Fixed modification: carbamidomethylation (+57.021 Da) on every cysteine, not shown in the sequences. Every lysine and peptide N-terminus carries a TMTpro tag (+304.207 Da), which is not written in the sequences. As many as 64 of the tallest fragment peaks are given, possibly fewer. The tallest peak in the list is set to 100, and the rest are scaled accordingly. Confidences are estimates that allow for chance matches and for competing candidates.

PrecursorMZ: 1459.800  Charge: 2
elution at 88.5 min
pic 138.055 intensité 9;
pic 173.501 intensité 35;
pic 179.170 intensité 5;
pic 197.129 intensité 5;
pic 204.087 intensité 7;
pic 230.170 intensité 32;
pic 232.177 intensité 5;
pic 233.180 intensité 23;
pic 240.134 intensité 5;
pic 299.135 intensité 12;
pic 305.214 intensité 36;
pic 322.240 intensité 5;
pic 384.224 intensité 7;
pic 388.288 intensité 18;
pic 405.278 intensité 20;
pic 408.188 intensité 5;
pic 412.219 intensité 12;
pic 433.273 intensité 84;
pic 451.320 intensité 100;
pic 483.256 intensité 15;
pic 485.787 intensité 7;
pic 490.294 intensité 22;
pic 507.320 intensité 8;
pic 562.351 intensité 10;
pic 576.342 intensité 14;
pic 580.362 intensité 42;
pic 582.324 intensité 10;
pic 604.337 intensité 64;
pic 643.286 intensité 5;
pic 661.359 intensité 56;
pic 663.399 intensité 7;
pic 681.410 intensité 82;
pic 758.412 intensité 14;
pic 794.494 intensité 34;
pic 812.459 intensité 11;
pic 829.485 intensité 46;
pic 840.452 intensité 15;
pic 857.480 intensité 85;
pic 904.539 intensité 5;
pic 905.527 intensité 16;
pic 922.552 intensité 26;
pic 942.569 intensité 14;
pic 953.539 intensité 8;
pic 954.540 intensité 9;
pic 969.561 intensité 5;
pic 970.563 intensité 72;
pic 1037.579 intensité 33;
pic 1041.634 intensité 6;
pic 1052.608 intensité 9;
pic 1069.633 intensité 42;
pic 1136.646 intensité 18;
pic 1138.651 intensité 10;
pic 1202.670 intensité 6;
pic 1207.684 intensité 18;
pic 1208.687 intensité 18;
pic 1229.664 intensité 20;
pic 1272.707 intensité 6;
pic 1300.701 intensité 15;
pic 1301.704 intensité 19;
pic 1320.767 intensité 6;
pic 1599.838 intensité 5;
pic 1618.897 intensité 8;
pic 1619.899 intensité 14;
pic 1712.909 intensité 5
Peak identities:
451.32 → y(1) +K
580.36 → y(2) +E
681.41 → y(3) +T
794.49 → y(4) +L
922.55 → y(5) +Q
1037.58 → y(6) +D
1136.65 → y(7) +V
1207.68 → y(8) +A
1320.77 → y(9) +I
1618.90 → y(12) +PSN
433.27 → b(1) +Q
490.29 → b(2) +G
604.34 → b(3) +N
661.36 → b(4) +G
758.41 → b(5) +P
857.48 → b(6) +V
970.56 → b(7) +L
1069.63 → b(8) +V
1229.66 → b(9) +C
1300.70 → b(10) +A
562.35 → y(2)-H2O
663.40 → y(3)-H2O
904.54 → y(5)-H2O
905.53 → y(5)-NH3
840.45 → b(6)-NH3
953.54 → b(7)-NH3
1052.61 → b(8)-NH3
405.28 → a(1)
576.34 → a(3)
829.49 → a(6)
942.57 → a(7)
1041.63 → a(8)
1272.71 → a(10)
197.13 → internal PV
299.14 → internal PSN
412.22 → internal PSNI
483.26 → internal PSNIA
582.32 → internal PSNIAV
305.21 → whole tag
954.54 → b(7)-NH3 isotope
1208.69 → y(8) isotope
1301.70 → b(10) isotope
1619.90 → y(12) isotope
Potential peptides:
1. QGNGPVLVCAPSNIAVDQLTEK (confident)
Theoretical neutral mass: 2917.5828 Da; Explained intensity: 84%; Cleavages seen: 19 of 21; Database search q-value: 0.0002; Organism: Rattus norvegicus; Precursor neutral mass: 2917.585 Da

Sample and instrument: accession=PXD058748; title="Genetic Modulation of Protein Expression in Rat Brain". Species: Rattus norvegicus. Sample conditions: material: whole brain. The sample was digested using trypsin. Fragmentation was carried out by HCD, with Orbitrap Fusion as the instrument.